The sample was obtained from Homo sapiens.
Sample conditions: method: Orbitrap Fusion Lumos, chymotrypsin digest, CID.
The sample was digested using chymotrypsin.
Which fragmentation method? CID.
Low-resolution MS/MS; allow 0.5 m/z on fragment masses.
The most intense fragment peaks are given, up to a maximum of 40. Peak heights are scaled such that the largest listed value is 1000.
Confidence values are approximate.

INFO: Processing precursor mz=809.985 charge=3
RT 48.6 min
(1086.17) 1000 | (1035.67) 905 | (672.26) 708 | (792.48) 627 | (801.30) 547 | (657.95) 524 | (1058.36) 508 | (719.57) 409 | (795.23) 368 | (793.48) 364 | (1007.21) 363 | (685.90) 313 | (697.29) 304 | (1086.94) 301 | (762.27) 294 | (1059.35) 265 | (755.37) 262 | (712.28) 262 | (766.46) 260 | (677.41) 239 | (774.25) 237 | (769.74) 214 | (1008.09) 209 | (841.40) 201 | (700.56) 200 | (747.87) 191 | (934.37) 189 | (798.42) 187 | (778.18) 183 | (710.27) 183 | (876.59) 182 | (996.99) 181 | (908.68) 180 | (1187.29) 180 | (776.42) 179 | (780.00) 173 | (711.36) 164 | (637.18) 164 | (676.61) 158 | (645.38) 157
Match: SGLTGC[+57.0215]TTRC[+57.0215]FEGC[+57.0215]EC[+57.0215]DDRF - 99%
Formula: C95H146N30O37S4 | Theoretical neutral mass: 2426.9348 Da | Matched intensity: 42% | Bond coverage: 11 of 19 | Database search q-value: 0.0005 | Protein match: IgGFc-binding protein (FCGBP, Q9Y6R7) | Position in protein: 5142-5161 | Species: Homo sapiens | Neutral mass: 2426.933 Da | Residues whose order the peaks leave open: S1-G2, C6-T7, C10-F11, G13-C14, C16-F20
Peak identities: 677.41 (b7), 685.90 (b12²⁺), 712.28 (y5), 747.87 (y11²⁺), 762.27 (y18³⁺), 778.18 (b8), 841.40 (y6), 876.59 (y13²⁺), 934.37 (b9), 1007.21 (y15²⁺), 1035.67 (y16²⁺), 1058.36 (y8), 1059.35 (y8 M+1), 1086.17 (y17²⁺), 1187.29 (y9)